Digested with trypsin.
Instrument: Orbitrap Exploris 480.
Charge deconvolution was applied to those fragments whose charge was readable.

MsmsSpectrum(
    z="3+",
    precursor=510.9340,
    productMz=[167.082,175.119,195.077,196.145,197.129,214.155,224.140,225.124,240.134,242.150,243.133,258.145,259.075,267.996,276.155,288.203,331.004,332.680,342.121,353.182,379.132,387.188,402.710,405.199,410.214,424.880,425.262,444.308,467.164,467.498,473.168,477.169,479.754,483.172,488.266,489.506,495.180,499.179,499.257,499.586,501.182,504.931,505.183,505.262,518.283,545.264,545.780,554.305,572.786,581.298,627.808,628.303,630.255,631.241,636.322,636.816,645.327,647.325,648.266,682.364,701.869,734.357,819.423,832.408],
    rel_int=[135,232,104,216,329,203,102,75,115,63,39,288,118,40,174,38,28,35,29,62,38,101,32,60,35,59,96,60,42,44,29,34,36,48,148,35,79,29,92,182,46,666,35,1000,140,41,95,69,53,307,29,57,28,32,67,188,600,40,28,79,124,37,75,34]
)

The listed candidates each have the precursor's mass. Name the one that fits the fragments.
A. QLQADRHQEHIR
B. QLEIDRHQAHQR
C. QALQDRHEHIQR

The answer is A.

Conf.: 0.99
What each peak is: 175.119 is y1; 288.203 is y2; 425.262 is y3; 554.305 is y4; 682.364 is y5; 819.423 is y6; 410.214 is y6(2+); 488.266 is y7(2+); 545.780 is y8(2+); 581.298 is y9(2+); 645.327 is y10(2+); 701.869 is y11(2+); 242.150 is b2; 332.680 is y5-H2O(2+); 479.754 is y7-NH3(2+); 572.786 is y9-NH3(2+); 636.322 is y10-H2O(2+); 636.816 is y10-NH3(2+); 224.140 is b2-H2O; 225.124 is b2-NH3; 353.182 is b3-NH3; 832.408 is b7-NH3; 214.155 is a2; 504.931 is prec-H2O(3+); 505.262 is prec-NH3(3+)